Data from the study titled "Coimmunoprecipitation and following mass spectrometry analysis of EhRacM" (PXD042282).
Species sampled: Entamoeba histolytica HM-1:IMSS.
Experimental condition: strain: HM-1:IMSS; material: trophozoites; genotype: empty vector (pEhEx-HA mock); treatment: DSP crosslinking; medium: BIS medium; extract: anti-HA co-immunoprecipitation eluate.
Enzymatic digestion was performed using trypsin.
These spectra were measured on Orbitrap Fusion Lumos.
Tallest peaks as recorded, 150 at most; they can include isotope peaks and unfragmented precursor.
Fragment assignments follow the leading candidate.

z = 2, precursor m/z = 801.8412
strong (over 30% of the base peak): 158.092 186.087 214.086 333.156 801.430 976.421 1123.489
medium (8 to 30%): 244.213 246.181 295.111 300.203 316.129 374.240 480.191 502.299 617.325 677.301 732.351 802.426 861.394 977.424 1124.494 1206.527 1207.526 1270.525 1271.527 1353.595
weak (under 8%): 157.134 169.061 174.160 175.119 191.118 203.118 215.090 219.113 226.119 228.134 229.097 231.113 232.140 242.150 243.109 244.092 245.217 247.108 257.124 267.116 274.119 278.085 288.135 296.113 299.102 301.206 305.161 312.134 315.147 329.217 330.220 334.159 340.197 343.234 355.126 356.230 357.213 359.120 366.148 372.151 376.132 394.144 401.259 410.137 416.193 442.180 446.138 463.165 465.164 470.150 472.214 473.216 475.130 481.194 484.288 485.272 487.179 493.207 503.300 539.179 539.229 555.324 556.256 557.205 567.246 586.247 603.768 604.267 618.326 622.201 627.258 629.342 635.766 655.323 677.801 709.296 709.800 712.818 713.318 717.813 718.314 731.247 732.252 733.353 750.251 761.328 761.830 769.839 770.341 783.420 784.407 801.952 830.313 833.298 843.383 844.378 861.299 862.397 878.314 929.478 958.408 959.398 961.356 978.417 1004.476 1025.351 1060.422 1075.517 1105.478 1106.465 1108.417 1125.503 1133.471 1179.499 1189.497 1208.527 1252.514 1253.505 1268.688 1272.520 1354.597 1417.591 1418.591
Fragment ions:
m/z 246.18: y2 +VK
m/z 374.24: y3 +Q
m/z 502.30: y4 +Q
m/z 617.33: y5 +D
m/z 732.35: y6 +D
m/z 861.39: y7 +E
m/z 976.42: y8 +D
m/z 1123.49: y9 +F
m/z 1270.53: y10 +M[Oxidation]
m/z 635.77: y10²⁺
m/z 1417.59: y11 +F
m/z 709.30: y11²⁺
m/z 186.09: b2 +NA
m/z 333.16: b3 +F
m/z 480.19: b4 +M[Oxidation]
m/z 627.26: b5 +F
m/z 356.23: y3-H2O
m/z 357.21: y3-NH3
m/z 484.29: y4-H2O
m/z 485.27: y4-NH3
m/z 843.38: y7-H2O
m/z 958.41: y8-H2O
m/z 959.40: y8-NH3
m/z 1105.48: y9-H2O
m/z 1106.47: y9-NH3
m/z 1206.53: y10-CH4SO
m/z 1252.51: y10-H2O
m/z 603.77: y10-CH4SO²⁺
m/z 1353.60: y11-CH4SO
m/z 677.30: y11-CH4SO²⁺
m/z 169.06: b2-NH3
m/z 315.15: b3-H2O
m/z 316.13: b3-NH3
m/z 416.19: b4-CH4SO
m/z 463.17: b4-NH3
m/z 158.09: a2
m/z 305.16: a3
m/z 769.84: parent-CH4SO²⁺
m/z 191.12: int(AF-CO)
m/z 219.11: int(AF)
m/z 228.13: int(QV)
m/z 244.09: int(DQ)
m/z 257.12: int(QQ)
m/z 267.12: int(FM[Oxidation]-CO)
m/z 295.11: int(FM[Oxidation])
m/z 359.12: int(DDQ)
m/z 366.15: int(AFM[Oxidation])
m/z 372.15: int(DQQ)
m/z 410.14: int(M[Oxidation]FD)
m/z 442.18: int(FM[Oxidation]F)
m/z 475.13: int(DEDD)
m/z 487.18: int(DDQQ)
m/z 539.18: int(M[Oxidation]FDE)
m/z 557.21: int(FM[Oxidation]FD)
m/z 296.11: int(FM[Oxidation]) M+1
m/z 334.16: b3 M+1
m/z 481.19: b4 M+1
m/z 503.30: y4 M+1
m/z 604.27: y10-CH4SO²⁺ M+1
m/z 618.33: y5 M+1
m/z 677.80: y11-CH4SO²⁺ M+1
m/z 709.80: y11²⁺ M+1
m/z 733.35: y6 M+1
m/z 770.34: parent-CH4SO²⁺ M+1
m/z 862.40: y7 M+1
m/z 977.42: y8 M+1
m/z 1124.49: y9 M+1
m/z 1125.50: y9 M+2
m/z 1207.53: y10-CH4SO M+1
m/z 1208.53: y10-CH4SO M+2
m/z 1271.53: y10 M+1
m/z 1272.52: y10 M+2
m/z 1354.60: y11-CH4SO M+1
m/z 1418.59: y11 M+1
Peptide: NAFM[Oxidation]FDEDDQQVK
Est. probability: 99%
Modifications: oxidation on M4; Molecular formula: C68H99N17O26S; Precursor error: +0.7 ppm; Bond coverage: 10 of 12; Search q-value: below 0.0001; Protein: phosphatidylinositol 3-kinase (EHI_095130, C4M4S6); Order not shown by the fragments: N1-A2, V12-K13